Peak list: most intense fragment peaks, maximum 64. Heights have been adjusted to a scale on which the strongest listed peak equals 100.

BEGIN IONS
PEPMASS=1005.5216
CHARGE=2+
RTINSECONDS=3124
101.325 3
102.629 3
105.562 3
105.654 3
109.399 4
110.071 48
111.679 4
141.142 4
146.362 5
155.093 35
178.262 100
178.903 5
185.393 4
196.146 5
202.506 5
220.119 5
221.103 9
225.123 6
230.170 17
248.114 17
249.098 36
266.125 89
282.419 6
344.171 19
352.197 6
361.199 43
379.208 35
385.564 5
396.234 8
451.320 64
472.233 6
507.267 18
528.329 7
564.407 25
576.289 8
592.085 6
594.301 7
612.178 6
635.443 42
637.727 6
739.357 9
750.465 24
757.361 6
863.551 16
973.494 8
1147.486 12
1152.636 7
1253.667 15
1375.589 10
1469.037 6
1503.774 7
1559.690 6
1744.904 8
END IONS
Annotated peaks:
* 110.071 = imm. H
* 248.114 = b2-H2O
* 249.098 = b2-NH3
* 266.125 = b2
* 361.199 = b3-H2O
* 379.208 = b3
* 451.320 = y1
* 507.267 = b4
* 564.407 = y2
* 576.289 = b5-H2O
* 594.301 = b5
* 635.443 = y3
* 739.357 = b6-H2O
* 750.465 = y4
* 757.361 = b6
* 863.551 = y5
* 1147.486 = b9
* 1152.636 = y7
* 1253.667 = y8
* 1375.589 = b11
* 1503.774 = y10
* 1559.690 = b13
* 1744.904 = y12
Best candidate: HQIQSYTC(cam)EIDALK(tmtpro)
Estimated probability: 99%
Modifications: carbamidomethylation on C8 and a TMTpro tag on K14
Formula: C81[13C]7H141N21[15N]2O28S
Theoretical neutral mass: 2009.0213 Da
Matched intensity: 64%
Cleavages seen: 11 of 13
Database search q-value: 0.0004
Protein: Desmin (Des, P31001)
Species: Mus musculus
Neutral mass: 2009.029 Da
Order not fixed by the main ion series: H1-Q2, C8-E9

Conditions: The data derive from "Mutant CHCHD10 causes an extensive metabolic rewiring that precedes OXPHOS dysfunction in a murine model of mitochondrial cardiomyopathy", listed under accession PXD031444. Species of origin: Mus musculus. Sample conditions: material: heart. The digest was prepared with trypsin. Fragment spectra were generated by HCD and measured on Orbitrap Fusion Lumos.